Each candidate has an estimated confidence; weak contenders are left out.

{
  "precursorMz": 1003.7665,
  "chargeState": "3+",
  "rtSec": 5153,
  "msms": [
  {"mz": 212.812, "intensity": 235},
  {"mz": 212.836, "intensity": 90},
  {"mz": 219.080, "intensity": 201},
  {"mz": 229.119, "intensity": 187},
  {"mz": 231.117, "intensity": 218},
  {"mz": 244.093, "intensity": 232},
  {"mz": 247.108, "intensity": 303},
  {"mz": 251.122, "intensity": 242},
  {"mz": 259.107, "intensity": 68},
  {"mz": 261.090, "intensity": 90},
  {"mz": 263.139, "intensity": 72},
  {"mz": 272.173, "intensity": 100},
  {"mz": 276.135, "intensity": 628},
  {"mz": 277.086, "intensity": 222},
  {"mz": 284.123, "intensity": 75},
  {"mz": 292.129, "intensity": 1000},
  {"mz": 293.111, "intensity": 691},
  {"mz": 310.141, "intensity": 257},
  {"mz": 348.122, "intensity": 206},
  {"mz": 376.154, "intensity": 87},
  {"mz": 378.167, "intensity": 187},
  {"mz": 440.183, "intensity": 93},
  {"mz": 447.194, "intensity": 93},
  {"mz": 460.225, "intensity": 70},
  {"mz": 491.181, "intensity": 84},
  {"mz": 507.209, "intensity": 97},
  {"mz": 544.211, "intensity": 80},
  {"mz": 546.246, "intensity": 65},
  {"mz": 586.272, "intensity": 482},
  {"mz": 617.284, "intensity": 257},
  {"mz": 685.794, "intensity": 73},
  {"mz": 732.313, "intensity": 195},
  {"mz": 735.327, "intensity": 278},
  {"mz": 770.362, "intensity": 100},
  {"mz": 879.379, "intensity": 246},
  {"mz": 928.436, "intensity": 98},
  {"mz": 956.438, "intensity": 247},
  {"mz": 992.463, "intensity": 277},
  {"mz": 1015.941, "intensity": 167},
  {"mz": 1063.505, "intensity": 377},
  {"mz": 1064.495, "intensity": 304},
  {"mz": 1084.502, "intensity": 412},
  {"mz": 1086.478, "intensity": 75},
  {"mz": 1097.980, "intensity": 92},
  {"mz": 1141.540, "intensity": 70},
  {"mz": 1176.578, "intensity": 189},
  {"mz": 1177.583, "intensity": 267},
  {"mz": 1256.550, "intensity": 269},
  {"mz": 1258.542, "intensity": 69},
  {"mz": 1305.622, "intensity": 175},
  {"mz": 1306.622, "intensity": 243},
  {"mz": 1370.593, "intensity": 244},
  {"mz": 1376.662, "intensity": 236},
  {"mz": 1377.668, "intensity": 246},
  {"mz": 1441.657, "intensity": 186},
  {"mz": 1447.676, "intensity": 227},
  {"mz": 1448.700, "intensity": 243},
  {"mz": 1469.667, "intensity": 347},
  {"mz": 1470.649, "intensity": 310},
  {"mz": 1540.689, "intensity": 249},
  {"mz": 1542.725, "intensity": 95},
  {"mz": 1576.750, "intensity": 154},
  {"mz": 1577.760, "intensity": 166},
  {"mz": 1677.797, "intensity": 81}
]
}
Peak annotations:
y2 +QY: 310.141
b2 +NE: 244.093
b4 +WR: 586.272
b6 +PS: 770.362
b7 +W: 956.438
b8 +Q: 1084.502
b10 +GD: 1256.550
b11 +N: 1370.593
b11(2+): 685.794
b12 +V: 1469.667
b12(2+): 735.327
b13 +A: 1540.689
b17(2+): 1015.941
y2-18: 292.129
y2-17: 293.111
y3-17: 440.183
a12: 1441.657
AM(ox)E internal: 348.122
M(ox)EV internal: 376.154
VDY internal: 378.167
VAM(ox)E internal: 447.194
M(ox)EVD internal: 491.181
EVDY internal: 507.209
Peptide: NEWRPSWQGDNVAM(ox)EVDYVEMFQY
Confidence: high, 85%
Modified residues: oxidation on M14
Molecular formula: C134H185N33O43S2
Calculated mass: 3008.2745 Da
Precursor mass error: +1.0 ppm
Explained intensity: 44%
Bond coverage: 11 of 23
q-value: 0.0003
From protein: GH16 domain-containing protein (DPMN_188878, A0A9D4DRI8)
Taxon: Dreissena polymorpha
Precursor neutral mass: 3008.278 Da

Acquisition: In terms of species, the sample is from Dreissena polymorpha. Enzymatic digestion was performed using trypsin. The spectra were recorded on Q Exactive HF.